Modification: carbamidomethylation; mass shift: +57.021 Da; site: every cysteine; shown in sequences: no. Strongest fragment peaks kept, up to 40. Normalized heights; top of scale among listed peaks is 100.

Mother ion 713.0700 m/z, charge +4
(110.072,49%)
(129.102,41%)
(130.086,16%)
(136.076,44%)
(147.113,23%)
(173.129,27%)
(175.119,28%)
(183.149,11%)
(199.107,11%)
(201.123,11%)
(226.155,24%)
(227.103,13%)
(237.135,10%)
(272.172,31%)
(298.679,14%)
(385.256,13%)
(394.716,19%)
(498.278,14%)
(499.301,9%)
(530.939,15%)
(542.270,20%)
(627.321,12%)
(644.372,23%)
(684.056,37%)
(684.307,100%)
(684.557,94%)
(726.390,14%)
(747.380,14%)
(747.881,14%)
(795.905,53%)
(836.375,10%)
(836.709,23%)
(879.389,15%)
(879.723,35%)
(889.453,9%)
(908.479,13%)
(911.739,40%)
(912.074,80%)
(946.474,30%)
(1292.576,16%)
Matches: {"PECEADDGCPKPPEIAHGYVEHSVR": "90%"}
Molecular formula: C120H181N35O42S2; Monoisotopic mass: 2848.2545 Da; Precursor mass error: -1.3 ppm; Intensity explained: 33%; Organism: Homo sapiens; Precursor neutral mass: 2848.251 Da; Order not fixed by the main ion series: P1-E2, C3-C9, P10-K11, P13-A16, H22-V24
Marked peaks:
(110.072,49%) imm(H)
(129.102,41%) unassigned
(130.086,16%) unassigned
(136.076,44%) imm(Y)
(147.113,23%) unassigned
(173.129,27%) unassigned
(175.119,28%) y1
(183.149,11%) unassigned
(199.107,11%) a2
(201.123,11%) unassigned
(226.155,24%) unassigned
(227.103,13%) b2
(237.135,10%) unassigned
(272.172,31%) unassigned
(298.679,14%) unassigned
(385.256,13%) unassigned
(394.716,19%) unassigned
(498.278,14%) y4
(499.301,9%) unassigned
(530.939,15%) y14+++
(542.270,20%) y9++
(627.321,12%) y5
(644.372,23%) unassigned
(684.056,37%) unassigned
(684.307,100%) unassigned
(684.557,94%) unassigned
(726.390,14%) y6
(747.380,14%) y13++
(747.881,14%) y13++ 13C
(795.905,53%) y14++
(836.375,10%) unassigned
(836.709,23%) unassigned
(879.389,15%) unassigned
(879.723,35%) unassigned
(889.453,9%) y7
(908.479,13%) y16++
(911.739,40%) unassigned
(912.074,80%) unassigned
(946.474,30%) y8
(1292.576,16%) unassigned

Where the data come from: This sample is of Homo sapiens origin. Experimental condition: material: blood plasma; clinical group: obesity; extract: undepleted plasma digest. Ions fragmented via HCD.